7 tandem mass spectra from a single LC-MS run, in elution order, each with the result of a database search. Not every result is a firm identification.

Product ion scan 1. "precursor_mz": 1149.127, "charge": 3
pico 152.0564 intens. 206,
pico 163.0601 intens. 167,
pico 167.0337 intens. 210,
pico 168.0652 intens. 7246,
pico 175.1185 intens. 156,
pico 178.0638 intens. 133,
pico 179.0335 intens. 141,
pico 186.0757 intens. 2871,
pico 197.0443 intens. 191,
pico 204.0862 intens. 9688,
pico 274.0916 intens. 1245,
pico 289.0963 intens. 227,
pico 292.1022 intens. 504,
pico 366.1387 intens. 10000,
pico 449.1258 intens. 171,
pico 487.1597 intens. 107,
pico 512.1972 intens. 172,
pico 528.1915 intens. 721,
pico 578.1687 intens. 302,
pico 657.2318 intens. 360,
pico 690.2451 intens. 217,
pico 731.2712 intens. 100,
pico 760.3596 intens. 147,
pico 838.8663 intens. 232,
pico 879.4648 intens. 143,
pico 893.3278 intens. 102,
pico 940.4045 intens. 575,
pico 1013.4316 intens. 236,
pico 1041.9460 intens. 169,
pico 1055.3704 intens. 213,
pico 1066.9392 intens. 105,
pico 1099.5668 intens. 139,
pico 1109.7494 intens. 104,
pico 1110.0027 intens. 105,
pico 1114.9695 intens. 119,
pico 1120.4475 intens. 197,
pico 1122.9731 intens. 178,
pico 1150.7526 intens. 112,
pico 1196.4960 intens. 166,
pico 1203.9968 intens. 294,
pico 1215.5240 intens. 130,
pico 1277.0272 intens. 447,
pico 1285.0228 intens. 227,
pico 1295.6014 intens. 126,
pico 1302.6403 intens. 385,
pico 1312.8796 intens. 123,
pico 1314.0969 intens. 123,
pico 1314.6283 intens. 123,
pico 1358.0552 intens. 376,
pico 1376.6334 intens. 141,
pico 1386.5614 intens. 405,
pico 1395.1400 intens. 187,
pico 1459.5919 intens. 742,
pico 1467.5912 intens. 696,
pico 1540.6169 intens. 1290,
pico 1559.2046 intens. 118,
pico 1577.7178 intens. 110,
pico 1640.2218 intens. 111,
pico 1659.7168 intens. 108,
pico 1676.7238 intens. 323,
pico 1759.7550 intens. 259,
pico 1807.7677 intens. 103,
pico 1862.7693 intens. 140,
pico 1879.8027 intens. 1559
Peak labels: y1+ +R (175.1185) | y10+ (1099.5668) | b2+ +C[+57.0215]Q (289.0963) | b3+ +C[+57.0215] (449.1258) | b4+ +E (578.1687) | b9+ (1120.4475) | HexNAc-2H2O (168.0652) | HexNAc-H2O (186.0757) | HexNAc (204.0862) | HexHexNAc (366.1387) | HexHexNAcFuc (512.1972) | Hex2HexNAc (528.1915) | Y0++ (838.8663) | Y1++ (940.4045) | Y1+Fuc++ (1013.4316) | Y2++ (1041.9460) | Y2+Fuc++ (1114.9695) | Y3++ (1122.9731) | Y4++ (1203.9968) | Y5++ (1285.0228) | Y0+ (1676.7238) | Y1+ (1879.8027)
Proposed peptide: C[+57.0215]QC[+57.0215]EPGFQLGPNNR plus an N-glycan near 1769 Da; its composition is open
Confidence in the match: 90%

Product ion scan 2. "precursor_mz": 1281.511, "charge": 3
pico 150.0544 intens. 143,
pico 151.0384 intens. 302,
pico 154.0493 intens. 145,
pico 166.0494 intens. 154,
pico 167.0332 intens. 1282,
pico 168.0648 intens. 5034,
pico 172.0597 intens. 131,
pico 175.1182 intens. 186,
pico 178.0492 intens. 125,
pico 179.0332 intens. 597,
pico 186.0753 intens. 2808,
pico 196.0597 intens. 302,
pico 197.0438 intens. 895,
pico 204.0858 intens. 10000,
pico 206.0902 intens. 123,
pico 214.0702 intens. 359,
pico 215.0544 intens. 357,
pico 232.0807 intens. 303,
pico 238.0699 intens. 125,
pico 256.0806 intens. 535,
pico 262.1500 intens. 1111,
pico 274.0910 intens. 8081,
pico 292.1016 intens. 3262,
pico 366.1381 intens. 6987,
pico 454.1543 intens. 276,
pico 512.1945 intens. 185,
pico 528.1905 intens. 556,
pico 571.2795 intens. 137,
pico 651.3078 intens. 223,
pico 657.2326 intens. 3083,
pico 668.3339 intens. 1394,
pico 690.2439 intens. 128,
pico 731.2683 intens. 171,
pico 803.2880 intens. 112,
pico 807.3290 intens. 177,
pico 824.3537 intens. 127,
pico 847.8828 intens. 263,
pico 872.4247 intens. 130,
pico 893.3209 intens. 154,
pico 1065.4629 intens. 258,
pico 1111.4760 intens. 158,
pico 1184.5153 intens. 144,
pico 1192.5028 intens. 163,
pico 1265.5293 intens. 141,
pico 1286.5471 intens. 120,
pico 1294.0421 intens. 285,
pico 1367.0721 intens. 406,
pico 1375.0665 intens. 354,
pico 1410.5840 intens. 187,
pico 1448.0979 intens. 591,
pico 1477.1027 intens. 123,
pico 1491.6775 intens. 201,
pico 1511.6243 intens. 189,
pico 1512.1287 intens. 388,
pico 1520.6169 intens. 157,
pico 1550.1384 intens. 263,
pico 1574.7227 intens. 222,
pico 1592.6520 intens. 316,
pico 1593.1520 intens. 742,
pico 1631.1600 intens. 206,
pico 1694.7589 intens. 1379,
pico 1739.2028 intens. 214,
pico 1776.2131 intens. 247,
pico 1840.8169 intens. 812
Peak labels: y1+ +R (175.1182) | y2+ +S (262.1500) | y5+ +PPD (571.2795) | y6+ +P (668.3339) | y8+ +GF (872.4247) | b7+ (824.3537) | y6-NH3+ (651.3078) | b7-NH3+ (807.3290) | HexNAc-2H2O (168.0648) | HexNAc-H2O (186.0753) | HexNAc (204.0858) | NeuAc-H2O (274.0910) | NeuAc (292.1016) | HexHexNAc (366.1381) | HexHexNAcFuc (512.1945) | Hex2HexNAc (528.1905) | HexHexNAcNeuAc (657.2326) | Y1++ (847.8828) | Y4++ (1111.4760) | Y5++ (1192.5028) | Y0+ (1491.6775) | Y1+ (1694.7589) | Y1+Fuc+ (1840.8169)
Proposed peptide: FEN[+2350.8304]QTGFPPPDSR
Confidence in the match: 90%
Mods: an N-glycan of composition HexNAc4Hex5Fuc1NeuAc2 on N3
Stretches of unproven order: F1-T5, G6-F7, P9-D11

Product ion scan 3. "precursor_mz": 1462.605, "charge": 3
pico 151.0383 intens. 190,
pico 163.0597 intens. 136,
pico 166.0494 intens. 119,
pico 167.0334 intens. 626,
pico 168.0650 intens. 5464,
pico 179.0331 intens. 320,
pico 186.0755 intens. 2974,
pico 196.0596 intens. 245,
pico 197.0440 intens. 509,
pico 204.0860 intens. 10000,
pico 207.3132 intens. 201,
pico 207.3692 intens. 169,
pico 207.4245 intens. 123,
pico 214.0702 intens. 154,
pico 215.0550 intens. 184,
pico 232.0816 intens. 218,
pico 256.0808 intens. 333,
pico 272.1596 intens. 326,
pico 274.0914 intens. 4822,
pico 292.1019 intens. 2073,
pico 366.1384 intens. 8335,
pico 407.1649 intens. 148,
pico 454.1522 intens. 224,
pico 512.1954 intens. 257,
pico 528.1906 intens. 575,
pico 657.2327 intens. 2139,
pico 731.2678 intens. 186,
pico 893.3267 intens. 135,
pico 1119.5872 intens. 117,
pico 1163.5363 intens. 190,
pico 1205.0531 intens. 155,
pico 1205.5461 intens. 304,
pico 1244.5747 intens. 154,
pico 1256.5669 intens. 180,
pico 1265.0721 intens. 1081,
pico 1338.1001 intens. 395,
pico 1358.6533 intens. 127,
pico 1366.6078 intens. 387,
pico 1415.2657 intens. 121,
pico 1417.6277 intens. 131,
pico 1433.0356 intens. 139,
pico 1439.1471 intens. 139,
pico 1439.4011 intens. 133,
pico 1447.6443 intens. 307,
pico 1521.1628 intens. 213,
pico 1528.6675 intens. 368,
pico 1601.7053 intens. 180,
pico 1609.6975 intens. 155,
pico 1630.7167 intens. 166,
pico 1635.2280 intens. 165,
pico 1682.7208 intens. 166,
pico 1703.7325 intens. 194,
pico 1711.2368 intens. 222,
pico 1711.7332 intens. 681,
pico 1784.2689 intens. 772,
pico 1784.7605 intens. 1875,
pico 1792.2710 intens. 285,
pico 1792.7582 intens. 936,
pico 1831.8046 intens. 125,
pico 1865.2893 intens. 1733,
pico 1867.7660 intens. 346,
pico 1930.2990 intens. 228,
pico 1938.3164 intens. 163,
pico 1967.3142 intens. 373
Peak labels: -
Proposed peptide: unknown

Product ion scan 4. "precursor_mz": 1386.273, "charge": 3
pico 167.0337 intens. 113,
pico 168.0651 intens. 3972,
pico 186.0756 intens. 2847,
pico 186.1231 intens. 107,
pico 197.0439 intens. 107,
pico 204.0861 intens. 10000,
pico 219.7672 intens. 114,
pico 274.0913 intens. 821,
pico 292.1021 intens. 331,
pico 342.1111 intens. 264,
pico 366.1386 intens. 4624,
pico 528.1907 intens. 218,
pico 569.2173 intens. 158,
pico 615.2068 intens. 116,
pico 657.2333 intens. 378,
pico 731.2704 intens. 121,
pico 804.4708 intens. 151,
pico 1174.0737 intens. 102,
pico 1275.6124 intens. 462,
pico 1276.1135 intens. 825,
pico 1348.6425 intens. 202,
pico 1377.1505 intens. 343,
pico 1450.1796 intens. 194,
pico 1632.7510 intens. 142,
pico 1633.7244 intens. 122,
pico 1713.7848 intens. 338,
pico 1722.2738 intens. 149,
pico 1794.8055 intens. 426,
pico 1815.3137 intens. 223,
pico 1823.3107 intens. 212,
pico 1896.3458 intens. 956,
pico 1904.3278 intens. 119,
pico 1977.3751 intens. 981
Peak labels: -
Proposed peptide: none found

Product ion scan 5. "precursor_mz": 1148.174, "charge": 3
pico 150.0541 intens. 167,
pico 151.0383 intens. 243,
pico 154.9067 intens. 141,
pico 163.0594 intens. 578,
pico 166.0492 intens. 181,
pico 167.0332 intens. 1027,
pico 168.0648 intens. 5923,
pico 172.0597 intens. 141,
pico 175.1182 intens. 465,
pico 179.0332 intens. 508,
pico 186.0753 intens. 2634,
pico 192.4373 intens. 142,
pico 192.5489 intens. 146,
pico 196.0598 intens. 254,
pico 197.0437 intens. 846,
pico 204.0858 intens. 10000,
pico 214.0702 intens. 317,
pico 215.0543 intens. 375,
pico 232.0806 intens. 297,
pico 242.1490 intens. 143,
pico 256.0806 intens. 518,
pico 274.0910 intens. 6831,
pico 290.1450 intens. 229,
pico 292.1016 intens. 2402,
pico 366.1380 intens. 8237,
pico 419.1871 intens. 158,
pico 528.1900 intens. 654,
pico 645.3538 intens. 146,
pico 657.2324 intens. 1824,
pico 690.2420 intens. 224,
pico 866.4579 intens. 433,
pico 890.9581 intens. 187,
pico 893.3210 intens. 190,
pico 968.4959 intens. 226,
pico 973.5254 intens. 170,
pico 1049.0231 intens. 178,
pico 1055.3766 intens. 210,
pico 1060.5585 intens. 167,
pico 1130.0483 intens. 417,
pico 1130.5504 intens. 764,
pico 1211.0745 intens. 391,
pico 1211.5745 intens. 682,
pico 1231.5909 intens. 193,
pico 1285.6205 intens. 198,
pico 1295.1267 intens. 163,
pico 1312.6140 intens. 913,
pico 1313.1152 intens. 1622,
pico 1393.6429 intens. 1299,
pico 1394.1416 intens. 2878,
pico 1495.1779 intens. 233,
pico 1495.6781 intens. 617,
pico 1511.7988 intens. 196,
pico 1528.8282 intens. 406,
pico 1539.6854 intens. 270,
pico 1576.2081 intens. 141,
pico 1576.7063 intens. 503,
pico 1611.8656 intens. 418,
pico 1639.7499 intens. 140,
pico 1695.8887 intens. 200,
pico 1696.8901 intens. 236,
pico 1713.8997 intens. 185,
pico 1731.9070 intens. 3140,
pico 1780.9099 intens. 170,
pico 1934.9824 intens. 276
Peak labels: y1+ +R (175.1182) | y2+ +D (290.1450) | y3+ +E (419.1871) | y5+ +LL (645.3538) | y8+ +SLQ (973.5254) | y9+ +S (1060.5585) | b3+ +LGA (242.1490) | HexNAc-2H2O (168.0648) | HexNAc-H2O (186.0753) | HexNAc (204.0858) | NeuAc-H2O (274.0910) | NeuAc (292.1016) | HexHexNAc (366.1380) | Hex2HexNAc (528.1900) | HexHexNAcNeuAc (657.2324) | Y3++ (1049.0231) | Y4++ (1130.0483) | Y5++ (1211.0745) | Y0+ (1528.8282) | Y1+ (1731.9070) | Y2+ (1934.9824) | Y4++ M+1 (1130.5504) | Y5++ M+1 (1211.5745)
Proposed peptide: LGALN[+1913.6770]SSLQLLEDR
Confidence in the match: 90%
Mods: an N-glycan of composition HexNAc4Hex5NeuAc1 on N5
Stretches of unproven order: L1-A3, L4-N5, S7-Q9

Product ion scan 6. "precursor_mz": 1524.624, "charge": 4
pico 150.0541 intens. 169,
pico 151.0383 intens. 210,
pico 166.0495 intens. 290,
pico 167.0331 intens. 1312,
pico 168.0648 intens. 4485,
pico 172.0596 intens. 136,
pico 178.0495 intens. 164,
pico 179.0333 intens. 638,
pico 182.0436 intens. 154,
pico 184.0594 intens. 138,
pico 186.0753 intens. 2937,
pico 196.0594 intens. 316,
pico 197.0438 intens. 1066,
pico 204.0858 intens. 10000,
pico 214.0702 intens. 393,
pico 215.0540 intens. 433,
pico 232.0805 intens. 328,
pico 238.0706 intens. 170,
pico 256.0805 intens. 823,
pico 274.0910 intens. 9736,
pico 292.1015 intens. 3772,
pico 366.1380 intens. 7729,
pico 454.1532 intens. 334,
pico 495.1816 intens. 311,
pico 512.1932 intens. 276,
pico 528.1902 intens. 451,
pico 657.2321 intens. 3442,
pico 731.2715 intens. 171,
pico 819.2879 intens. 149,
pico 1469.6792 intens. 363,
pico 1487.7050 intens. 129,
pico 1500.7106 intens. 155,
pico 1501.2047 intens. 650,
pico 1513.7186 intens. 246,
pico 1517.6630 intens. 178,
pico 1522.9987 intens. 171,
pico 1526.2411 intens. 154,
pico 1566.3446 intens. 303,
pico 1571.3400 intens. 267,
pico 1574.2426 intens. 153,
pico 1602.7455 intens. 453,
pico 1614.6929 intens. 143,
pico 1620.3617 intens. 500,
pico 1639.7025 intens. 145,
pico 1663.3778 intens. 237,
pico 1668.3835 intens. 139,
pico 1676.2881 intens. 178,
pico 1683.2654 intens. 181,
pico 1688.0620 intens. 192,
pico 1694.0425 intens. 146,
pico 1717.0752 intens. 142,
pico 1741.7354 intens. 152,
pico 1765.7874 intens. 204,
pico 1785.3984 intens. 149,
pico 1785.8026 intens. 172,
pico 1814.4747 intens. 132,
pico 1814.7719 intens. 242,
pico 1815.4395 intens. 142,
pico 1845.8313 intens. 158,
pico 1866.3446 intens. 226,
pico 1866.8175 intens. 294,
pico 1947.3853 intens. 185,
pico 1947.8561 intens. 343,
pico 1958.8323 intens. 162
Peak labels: -
Proposed peptide: unassigned

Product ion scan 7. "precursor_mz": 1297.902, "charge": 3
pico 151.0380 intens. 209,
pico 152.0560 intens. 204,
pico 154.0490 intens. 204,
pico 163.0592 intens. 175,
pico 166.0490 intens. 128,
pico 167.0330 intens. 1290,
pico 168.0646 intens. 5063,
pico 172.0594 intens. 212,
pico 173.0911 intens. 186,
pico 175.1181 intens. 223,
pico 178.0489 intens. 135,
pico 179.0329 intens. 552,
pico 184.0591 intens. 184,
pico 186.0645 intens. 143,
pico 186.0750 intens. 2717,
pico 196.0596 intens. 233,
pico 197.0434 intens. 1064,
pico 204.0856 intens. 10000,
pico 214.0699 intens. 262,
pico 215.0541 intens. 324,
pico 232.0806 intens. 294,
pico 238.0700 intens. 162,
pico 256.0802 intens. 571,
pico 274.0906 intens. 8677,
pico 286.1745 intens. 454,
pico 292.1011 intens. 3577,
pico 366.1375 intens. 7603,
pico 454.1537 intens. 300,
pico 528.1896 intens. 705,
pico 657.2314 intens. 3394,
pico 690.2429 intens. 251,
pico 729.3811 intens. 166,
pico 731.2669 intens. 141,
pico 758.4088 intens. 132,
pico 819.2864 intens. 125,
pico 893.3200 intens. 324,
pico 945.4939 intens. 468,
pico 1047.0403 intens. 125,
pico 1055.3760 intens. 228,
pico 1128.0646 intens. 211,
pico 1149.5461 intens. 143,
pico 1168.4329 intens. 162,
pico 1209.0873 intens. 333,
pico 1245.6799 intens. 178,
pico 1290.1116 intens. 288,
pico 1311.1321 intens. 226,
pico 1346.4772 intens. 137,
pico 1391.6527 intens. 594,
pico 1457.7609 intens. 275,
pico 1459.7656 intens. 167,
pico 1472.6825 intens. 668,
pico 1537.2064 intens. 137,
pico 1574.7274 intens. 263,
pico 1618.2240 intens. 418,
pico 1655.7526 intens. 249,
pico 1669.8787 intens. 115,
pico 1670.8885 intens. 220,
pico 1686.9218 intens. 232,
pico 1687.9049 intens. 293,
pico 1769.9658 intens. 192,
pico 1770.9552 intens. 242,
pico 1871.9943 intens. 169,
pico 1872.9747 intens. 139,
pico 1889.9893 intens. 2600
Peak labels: y1+ +R (175.1181) | b2+ +TA (173.0911) | b3+ +L (286.1745) | b7+ (758.4088) | HexNAc-2H2O (168.0646) | HexNAc-H2O (186.0750) | HexNAc (204.0856) | NeuAc-H2O (274.0906) | NeuAc (292.1011) | HexHexNAc (366.1375) | Hex2HexNAc (528.1896) | HexHexNAcNeuAc (657.2314) | Y1++ (945.4939) | Y2++ (1047.0403) | Y3++ (1128.0646) | Y4++ (1209.0873) | Y5++ (1290.1116) | Y0+ (1686.9218) | Y1+ (1889.9893)
Proposed peptide: TALFPDLLAQGNASLR plus an N-glycan near 2205 Da; its composition is open
Confidence in the match: 90%

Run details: Protease: trypsin. For these spectra the fragmentation method was HCD.